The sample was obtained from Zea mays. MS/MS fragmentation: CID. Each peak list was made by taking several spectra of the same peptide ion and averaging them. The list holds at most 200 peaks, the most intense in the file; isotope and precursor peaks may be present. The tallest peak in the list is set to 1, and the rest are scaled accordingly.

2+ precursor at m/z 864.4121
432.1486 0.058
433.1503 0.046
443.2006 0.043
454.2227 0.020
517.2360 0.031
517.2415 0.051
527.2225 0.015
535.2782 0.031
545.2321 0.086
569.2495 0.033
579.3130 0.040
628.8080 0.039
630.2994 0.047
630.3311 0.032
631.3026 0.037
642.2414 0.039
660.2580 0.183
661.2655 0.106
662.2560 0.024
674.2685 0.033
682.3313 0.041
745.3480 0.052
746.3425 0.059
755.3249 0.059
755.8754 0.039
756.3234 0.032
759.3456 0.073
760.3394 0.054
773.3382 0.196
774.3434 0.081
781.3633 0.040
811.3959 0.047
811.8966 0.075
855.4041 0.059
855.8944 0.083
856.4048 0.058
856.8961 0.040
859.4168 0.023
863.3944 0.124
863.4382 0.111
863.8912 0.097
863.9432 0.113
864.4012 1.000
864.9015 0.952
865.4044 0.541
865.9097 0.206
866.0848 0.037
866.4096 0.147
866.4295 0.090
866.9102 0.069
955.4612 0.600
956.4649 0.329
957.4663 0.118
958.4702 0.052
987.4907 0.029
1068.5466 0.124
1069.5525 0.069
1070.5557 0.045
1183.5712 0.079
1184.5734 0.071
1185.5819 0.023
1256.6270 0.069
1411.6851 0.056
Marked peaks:
432.1486: b4
517.2360: a5
527.2225: b5-H2O
545.2321: b5
630.2994: y6
631.3026: y6 isotope
642.2414: b6-H2O
660.2580: b6
661.2655: b6 isotope
745.3480: a7
755.3249: b7-H2O
755.8754: y14++
756.3234: b7-H2O isotope
759.3456: y7
760.3394: y7 isotope
773.3382: b7
774.3434: b7 isotope
855.4041: precursor-H2O++
855.8944: precursor-NH3++
856.4048: precursor-NH3++ isotope
856.8961: precursor-NH3++ 2nd isotope
864.4012: precursor++
864.9015: precursor++ isotope
865.4044: precursor++ 2nd isotope
865.9097: precursor++ 3rd isotope
955.4612: y9
956.4649: y9 isotope
957.4663: y9 2nd isotope
958.4702: y9 3rd isotope
1068.5466: y10
1069.5525: y10 isotope
1070.5557: y10 2nd isotope
1183.5712: y11
1184.5734: y11 isotope
1185.5819: y11 2nd isotope
1411.6851: y13
Proposed peptide: GC[Carbamidomethyl]VDLDLPVEFGGGHR (confidence 0.99)
Mods: carbamidomethylation on C2
Formula: C74H114N22O24S